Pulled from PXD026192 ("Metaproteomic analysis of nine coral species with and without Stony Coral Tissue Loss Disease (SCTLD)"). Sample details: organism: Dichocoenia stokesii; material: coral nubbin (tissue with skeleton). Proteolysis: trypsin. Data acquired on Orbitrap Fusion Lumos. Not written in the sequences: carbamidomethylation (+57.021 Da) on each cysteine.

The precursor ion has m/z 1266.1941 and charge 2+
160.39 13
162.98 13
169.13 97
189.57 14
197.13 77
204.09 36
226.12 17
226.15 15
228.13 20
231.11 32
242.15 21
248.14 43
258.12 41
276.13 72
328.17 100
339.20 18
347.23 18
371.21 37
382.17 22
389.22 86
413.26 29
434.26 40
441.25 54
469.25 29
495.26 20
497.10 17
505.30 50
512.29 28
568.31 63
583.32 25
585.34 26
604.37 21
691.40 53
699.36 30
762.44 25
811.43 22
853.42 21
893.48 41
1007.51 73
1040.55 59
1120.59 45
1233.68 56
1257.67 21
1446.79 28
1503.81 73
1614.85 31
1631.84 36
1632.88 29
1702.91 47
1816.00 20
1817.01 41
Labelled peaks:
| m/z | ion |
|---|---|
| 228.13 | int IN |
| 248.14 | a(2) |
| 258.12 | b(2)-H2O |
| 276.13 | b(2) |
| 347.23 | y(3) |
| 371.21 | b(3)-H2O |
| 389.22 | b(3) |
| 434.26 | y(4) |
| 469.25 | b(4)-NH3 |
| 505.30 | y(5) |
| 604.37 | y(6) |
| 691.40 | y(7) |
| 762.44 | y(8) |
| 893.48 | y(9) |
| 1007.51 | y(10) |
| 1120.59 | y(11) |
| 1233.68 | y(12) |
| 1257.67 | precursor-NH3 2+ |
| 1446.79 | y(15) |
| 1503.81 | y(16) |
Peptide matches:
- QFLPIMLANGGGVIINMASVASSIK | confident, 99%
Modifications: none | Chemical formula: C113H191N29O32S2 | Calculated monoisotopic mass: 2530.3651 Da | Error: +3.4 ppm | Explained intensity: 45% | Backbone bonds with an ion: 14 of 24 | Measured neutral mass: 2530.374 Da